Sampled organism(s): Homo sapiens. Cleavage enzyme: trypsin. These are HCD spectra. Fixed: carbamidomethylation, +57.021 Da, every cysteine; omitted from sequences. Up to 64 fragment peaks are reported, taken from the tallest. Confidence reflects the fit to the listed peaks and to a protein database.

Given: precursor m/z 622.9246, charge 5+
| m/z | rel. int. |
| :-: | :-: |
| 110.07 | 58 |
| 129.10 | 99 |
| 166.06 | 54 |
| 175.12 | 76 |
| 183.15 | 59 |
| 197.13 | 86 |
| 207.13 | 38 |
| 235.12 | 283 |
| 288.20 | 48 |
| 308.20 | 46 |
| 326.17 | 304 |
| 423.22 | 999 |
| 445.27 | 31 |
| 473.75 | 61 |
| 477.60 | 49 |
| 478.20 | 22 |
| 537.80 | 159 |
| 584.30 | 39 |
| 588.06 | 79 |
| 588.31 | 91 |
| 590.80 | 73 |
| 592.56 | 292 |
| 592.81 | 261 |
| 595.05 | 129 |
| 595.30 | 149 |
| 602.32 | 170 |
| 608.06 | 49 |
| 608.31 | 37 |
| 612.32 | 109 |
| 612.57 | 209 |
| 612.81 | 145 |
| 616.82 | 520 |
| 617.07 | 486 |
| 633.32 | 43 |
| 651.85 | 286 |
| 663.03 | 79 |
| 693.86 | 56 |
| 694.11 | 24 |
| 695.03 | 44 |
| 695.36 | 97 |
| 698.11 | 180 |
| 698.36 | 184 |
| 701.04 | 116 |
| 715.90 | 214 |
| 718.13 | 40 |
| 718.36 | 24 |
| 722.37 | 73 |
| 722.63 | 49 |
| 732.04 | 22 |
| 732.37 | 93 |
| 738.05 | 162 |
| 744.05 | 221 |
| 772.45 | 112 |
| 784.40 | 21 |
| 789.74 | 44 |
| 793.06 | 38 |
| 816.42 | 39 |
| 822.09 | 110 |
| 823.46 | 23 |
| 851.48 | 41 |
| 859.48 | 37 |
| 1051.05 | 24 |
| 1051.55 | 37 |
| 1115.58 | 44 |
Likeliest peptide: (-17.03)-QIPPLDPHENGNNGTIKVEKPTMQASRR
Confidence in the match: probable, 90%
Formula: C132H216N42O43S; Calculated mass: 3109.5727 Da; Mass error: +4.5 ppm; Intensity explained: 44%; Order not fixed by the main ion series: Q1-D6, G11-N13, G14-T15, P21-R27
Identified fragments:
y1	175.12
y8++	473.75
y9++	537.80
y10++	602.32
y11++	651.85
y12++	715.90
y12+++	477.60
y13++	772.45
y15++	851.48
y18+++	663.03
y19++	1051.05
y19+++	701.04
y20++	1115.58
y20+++	744.05
y21+++	789.74
y22+++	822.09
b20+++	722.37
a2	197.13
internal-IPP	308.20
internal-PLD	326.17
internal-PPLD	423.22
internal-PHEN	478.20
immonium H	110.07
y19++ iso1	1051.55